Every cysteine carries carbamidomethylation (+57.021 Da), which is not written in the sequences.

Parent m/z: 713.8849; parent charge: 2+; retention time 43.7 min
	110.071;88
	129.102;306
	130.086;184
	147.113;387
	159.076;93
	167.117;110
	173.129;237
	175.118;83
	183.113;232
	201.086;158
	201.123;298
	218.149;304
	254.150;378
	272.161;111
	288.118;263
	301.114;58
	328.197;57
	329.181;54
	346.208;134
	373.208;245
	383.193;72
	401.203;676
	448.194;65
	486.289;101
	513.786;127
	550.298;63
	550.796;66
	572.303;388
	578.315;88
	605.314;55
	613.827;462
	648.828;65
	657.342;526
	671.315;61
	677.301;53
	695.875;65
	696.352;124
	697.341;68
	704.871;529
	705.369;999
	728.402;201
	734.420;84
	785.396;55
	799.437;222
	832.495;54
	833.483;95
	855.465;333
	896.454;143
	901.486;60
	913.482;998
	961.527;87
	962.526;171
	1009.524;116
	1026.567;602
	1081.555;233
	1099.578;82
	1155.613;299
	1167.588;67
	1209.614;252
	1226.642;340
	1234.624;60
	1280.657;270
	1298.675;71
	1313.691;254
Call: ISAEINARPEQAK
P(correct): 99%
Close rivals: nothing close
Chemical formula: C60H103N19O21
Calculated monoisotopic mass: 1425.7576 Da
Error: -1.6 ppm
Share of listed intensity explained: 85%
Bonds covered: 11 of 12
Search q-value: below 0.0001
Neutral mass: 1425.755 Da
Order not fixed by the main ion series: P9-E10
Ion assignments:
129.10 → y1-H2O
130.09 → y1-NH3
147.11 → y1
159.08 → int SA
173.13 → a2
183.11 → b2-H2O
201.09 → int AE
201.12 → b2
218.15 → y2
254.15 → b3-H2O
272.16 → b3
288.12 → int SAE
328.20 → y3-H2O
329.18 → y3-NH3
346.21 → y3
373.21 → a4
383.19 → b4-H2O
401.20 → b4
513.79 → y9++
572.30 → y5
578.32 → y10++
605.31 → b11++
613.83 → y11++
648.83 → y12-NH3++
657.34 → y12++
704.87 → precursor-H2O++
705.37 → precursor-NH3++
728.40 → y6
799.44 → y7
855.47 → b8
896.45 → y8-NH3
913.48 → y8
1026.57 → y9
1081.56 → b10
1155.61 → y10
1209.61 → b11
1226.64 → y11
1280.66 → b12
1313.69 → y12

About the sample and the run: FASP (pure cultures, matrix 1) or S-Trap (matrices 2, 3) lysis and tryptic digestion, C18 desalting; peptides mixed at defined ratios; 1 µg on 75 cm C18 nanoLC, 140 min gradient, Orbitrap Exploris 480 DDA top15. The protease here was trypsin. Fragmentation: HCD; instrument: Orbitrap Exploris 480.